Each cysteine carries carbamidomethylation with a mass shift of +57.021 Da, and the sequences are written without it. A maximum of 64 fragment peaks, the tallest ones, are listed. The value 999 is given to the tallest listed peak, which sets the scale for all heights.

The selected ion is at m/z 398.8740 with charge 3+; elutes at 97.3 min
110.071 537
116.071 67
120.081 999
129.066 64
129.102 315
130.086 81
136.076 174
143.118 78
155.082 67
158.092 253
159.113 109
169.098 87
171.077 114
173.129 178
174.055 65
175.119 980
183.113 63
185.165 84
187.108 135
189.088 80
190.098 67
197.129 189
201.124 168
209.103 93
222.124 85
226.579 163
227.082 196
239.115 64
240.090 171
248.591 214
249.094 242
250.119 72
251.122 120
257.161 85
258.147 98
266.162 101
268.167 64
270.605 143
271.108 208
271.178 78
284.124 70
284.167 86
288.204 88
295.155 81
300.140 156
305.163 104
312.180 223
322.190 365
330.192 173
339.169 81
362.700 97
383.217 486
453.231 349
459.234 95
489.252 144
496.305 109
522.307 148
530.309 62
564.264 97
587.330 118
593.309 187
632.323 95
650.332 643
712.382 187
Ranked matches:
1. DTHKSEIAHR isolated at M+1 - 75%
2. something else - 25%
Precursor neutral mass: 1193.600 Da (M+1 peak)
Fragment matches:
110.071 537 imm H
116.071 67 ?
120.081 999 ?
129.066 64 ?
129.102 315 ?
130.086 81 ?
136.076 174 ?
143.118 78 ?
155.082 67 ?
158.092 253 y1-NH3
159.113 109 ?
169.098 87 ?
171.077 114 ?
173.129 178 ?
174.055 65 ?
175.119 980 y1
183.113 63 ?
185.165 84 ?
187.108 135 ?
189.088 80 a2
190.098 67 ?
197.129 189 ?
201.124 168 ?
209.103 93 ?
222.124 85 ?
226.579 163 ?
227.082 196 ?
239.115 64 ?
240.090 171 ?
248.591 214 ?
249.094 242 ?
250.119 72 ?
251.122 120 ?
257.161 85 ?
258.147 98 ?
266.162 101 ?
268.167 64 ?
270.605 143 ?
271.108 208 ?
271.178 78 ?
284.124 70 ?
284.167 86 ?
288.204 88 ?
295.155 81 y2-NH3
300.140 156 ?
305.163 104 ?
312.180 223 y2
322.190 365 internal-IAH
330.192 173 ?
339.169 81 ?
362.700 97 ?
383.217 486 y3
453.231 349 ?
459.234 95 ?
489.252 144 ?
496.305 109 y4
522.307 148 ?
530.309 62 ?
564.264 97 ?
587.330 118 ?
593.309 187 ?
632.323 95 ?
650.332 643 ?
712.382 187 y6

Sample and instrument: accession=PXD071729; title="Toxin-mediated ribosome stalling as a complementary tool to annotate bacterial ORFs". Sample: Mycobacterium tuberculosis H37Rv. The digesting enzyme was trypsin. The instrument in this experiment was Orbitrap Eclipse.